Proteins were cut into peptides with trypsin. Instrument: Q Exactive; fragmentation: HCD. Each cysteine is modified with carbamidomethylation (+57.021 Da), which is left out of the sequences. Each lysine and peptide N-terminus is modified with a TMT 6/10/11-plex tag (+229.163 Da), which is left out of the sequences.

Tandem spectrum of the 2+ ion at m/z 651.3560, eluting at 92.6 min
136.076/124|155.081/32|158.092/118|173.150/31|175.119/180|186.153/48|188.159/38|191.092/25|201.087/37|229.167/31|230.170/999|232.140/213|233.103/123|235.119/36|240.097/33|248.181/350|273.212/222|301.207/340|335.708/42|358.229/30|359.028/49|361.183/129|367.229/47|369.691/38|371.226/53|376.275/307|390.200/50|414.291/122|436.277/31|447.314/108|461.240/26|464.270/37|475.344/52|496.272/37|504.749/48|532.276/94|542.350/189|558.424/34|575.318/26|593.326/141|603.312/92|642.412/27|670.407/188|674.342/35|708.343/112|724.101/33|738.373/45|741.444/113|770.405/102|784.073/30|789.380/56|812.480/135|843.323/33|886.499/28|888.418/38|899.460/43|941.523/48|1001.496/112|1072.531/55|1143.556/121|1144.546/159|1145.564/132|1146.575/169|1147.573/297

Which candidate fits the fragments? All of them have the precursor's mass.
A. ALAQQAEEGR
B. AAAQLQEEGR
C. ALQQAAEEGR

C, peptide ALQQAAEEGR. For the b and y ions, the match counts are 10 for A, 7 for B and 12 for C.

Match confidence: high, 99%
Assignments: y1-NH3 at 158.092, y1 at 175.119, cleaved tag at 230.170, y2 at 232.140, a1 at 273.212, b1 at 301.207, y3 at 361.183, b2 at 414.291, b3 at 542.350, a4 at 642.412, b4 at 670.407, b5 at 741.444, b6 at 812.480, y8 at 888.418, b7 at 941.523, y9 at 1001.496